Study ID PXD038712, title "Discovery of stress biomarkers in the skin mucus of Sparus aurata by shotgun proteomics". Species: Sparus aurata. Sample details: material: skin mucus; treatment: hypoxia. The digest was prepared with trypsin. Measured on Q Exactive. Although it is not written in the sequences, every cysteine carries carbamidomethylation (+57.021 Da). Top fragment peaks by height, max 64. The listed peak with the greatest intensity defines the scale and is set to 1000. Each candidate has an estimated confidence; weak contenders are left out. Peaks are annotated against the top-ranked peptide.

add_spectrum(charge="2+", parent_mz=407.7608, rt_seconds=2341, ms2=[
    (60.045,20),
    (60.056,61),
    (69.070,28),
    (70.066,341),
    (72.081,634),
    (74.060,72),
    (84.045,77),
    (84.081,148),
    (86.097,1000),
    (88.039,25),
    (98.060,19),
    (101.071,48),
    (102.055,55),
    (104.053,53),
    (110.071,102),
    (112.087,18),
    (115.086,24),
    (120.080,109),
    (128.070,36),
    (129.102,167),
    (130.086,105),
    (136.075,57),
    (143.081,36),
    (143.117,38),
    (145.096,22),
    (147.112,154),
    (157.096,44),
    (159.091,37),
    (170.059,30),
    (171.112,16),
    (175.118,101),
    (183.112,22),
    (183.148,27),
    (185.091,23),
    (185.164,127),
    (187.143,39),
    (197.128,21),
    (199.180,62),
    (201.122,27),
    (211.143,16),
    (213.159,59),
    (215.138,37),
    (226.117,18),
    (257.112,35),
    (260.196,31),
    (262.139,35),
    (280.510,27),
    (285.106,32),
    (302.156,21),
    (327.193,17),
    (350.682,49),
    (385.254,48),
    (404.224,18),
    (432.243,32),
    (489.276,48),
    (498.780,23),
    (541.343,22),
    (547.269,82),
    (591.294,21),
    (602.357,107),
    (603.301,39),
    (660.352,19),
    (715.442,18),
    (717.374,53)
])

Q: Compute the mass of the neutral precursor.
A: 813.507 Da, calculated as (m/z − 1.00728) × 2.

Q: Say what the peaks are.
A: 175.118 -> y1+ +R, 489.276 -> y4+ +TNV, 602.357 -> y5+ +L, 715.442 -> y6+ +L, 213.159 -> b2+ +VL, 185.164 -> a2+, 187.143 -> int(LT-CO), 197.128 -> int(LT-H2O), 215.138 -> int(LT), 72.081 -> imm. V, 74.060 -> imm. T, 86.097 -> imm. L/I, 112.087 -> imm. R-NH3

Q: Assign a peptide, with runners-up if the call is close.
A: VLLTNVR (prob. 0.98)

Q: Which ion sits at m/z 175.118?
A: The ion y1+ accounts for m/z 175.118: the last residue (R), charge 1+.

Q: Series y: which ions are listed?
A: y1, y4, y5 and y6.

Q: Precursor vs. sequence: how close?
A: Calculation gives m/z 407.7609, hence an error of -0.2 ppm.